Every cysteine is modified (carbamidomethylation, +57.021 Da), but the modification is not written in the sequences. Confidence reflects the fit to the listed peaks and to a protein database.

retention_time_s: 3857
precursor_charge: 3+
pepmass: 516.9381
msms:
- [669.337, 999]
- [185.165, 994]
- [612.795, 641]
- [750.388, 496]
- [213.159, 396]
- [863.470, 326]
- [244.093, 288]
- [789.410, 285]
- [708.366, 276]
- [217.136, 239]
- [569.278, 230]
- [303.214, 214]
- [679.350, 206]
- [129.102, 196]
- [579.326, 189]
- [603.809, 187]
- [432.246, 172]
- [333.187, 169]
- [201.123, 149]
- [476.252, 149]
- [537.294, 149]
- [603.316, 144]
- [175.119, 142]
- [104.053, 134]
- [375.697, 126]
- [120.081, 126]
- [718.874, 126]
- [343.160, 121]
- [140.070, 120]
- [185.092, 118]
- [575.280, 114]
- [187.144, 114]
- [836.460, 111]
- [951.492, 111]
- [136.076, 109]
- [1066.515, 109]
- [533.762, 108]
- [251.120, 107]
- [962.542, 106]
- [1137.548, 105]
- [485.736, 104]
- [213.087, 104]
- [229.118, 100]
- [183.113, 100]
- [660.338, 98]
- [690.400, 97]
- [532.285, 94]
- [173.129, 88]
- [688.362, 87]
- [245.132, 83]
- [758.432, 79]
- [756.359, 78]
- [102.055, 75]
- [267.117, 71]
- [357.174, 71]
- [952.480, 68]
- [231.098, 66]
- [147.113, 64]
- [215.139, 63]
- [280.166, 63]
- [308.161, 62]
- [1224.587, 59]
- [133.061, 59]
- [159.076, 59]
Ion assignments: y1 (175.119); y2 (303.214); y4 (532.285); y5 (679.350); y6 (750.388); y6(2+) (375.697); y7 (863.470); y8 (962.542); y10(2+) (603.316); b2 (231.098); y9-NH3(2+) (537.294); b2-H2O (213.087); a1 (102.055); internal DQV (343.160); internal IDQ (357.174); Imm-F (120.081)
Plausible peptides:
  ETIDQVIAFNDKR [firm, 99%]
Modifications: none
Calculated mass: 1547.7944 Da
Share of listed intensity explained: 23%
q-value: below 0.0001
Observed mass: 1547.792 Da
Residues whose order the peaks leave open: E1-T2, D4-Q5, N10-D11
Likely co-fragmented peptide: LVLSADDKEFVGTR (3+, m/z 517.28): b2 (213.159); y3 (333.187); y5 (579.326); y6 (708.366); y7 (836.460); y8 (951.492); y9 (1066.515); y10 (1137.548); y11 (1224.587)

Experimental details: Pellets and lyophilized supernatants were lysed in SDS/TEAB, reduced with DTT, alkylated with IAA and trypsin-digested on S-Trap columns. 1D nanoLC-MS/MS ran on a 75 cm C18 column with a 140 min gradient on an Orbitrap Exploris 480, top-15 DDA. The protein sample was treated with trypsin for digestion. Which instrument and fragmentation? Orbitrap Exploris 480 and HCD.